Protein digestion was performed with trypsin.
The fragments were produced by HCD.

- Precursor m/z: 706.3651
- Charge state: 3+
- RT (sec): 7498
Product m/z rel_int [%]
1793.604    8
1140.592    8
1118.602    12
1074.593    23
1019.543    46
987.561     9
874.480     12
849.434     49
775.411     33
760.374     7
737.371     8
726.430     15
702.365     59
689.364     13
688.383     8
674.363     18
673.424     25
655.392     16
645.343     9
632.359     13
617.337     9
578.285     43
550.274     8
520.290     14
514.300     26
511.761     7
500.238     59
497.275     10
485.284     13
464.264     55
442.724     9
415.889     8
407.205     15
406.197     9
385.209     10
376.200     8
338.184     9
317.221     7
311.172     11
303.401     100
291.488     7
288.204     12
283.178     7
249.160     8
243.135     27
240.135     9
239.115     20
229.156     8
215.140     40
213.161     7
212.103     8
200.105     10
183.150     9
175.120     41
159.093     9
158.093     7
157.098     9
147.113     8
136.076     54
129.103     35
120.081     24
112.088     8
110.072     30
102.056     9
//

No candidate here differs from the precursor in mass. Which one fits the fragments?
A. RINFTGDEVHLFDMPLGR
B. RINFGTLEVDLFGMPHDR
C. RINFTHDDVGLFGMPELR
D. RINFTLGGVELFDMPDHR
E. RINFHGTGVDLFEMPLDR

C, that is, RINFTHDDVGLFGMPELR.

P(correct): 0.99
Peaks accounted for:
y(1)+: 175.120
y(2)+: 288.204
y(4)+: 514.300
y(5)+: 645.343
y(6)+: 702.365
y(7)+: 849.434
y(9)+: 1019.543
y(10)+: 1118.602
b(5)+: 632.359
b(6)++: 385.209
b(7)++: 442.724
b(8)++: 500.238
b(10)++: 578.285
y(1)-NH3+: 158.093
y(4)-NH3+: 497.275
Imm-E: 102.056
Imm-H: 110.072
Imm-R-NH3: 112.088
Imm-F: 120.081